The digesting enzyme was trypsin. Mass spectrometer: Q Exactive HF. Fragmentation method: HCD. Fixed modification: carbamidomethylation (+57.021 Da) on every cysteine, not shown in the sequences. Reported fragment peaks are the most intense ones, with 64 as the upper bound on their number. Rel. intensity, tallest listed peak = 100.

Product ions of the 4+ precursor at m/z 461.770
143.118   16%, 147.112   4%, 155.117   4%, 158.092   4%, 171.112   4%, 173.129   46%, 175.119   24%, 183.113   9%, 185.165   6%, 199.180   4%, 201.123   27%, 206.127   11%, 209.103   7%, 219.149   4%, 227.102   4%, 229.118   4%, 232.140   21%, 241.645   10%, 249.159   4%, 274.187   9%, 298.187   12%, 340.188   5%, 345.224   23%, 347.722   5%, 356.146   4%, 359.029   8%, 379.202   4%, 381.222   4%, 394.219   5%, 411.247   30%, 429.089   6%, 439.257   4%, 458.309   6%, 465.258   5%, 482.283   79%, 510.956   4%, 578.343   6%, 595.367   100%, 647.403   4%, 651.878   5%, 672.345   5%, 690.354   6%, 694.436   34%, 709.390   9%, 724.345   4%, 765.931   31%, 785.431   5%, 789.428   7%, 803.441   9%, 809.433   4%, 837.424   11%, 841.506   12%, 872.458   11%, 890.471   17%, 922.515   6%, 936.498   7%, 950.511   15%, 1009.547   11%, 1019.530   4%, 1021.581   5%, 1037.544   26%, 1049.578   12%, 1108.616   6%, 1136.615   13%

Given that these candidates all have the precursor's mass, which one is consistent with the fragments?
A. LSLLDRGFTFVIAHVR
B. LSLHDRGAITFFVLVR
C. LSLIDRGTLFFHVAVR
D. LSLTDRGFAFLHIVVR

A.

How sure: 99%
Fragment matches: y(1) = 175.119, y(2) = 274.187, y(3) = 411.247, y(3)^2 = 206.127, y(4) = 482.283, y(4)^2 = 241.645, y(5) = 595.367, y(5)^2 = 298.187, y(6) = 694.436, y(6)^2 = 347.722, y(7) = 841.506, y(11)^2 = 651.878, y(12)^2 = 709.390, y(13)^2 = 765.931, y(13)^3 = 510.956, b(2) = 201.123, y(1)-NH3 = 158.092, y(3)-NH3 = 394.219, y(4)-NH3 = 465.258, y(5)-NH3 = 578.343, b(2)-H2O = 183.113, a(2) = 173.129, AH internal = 209.103, LD internal = 229.118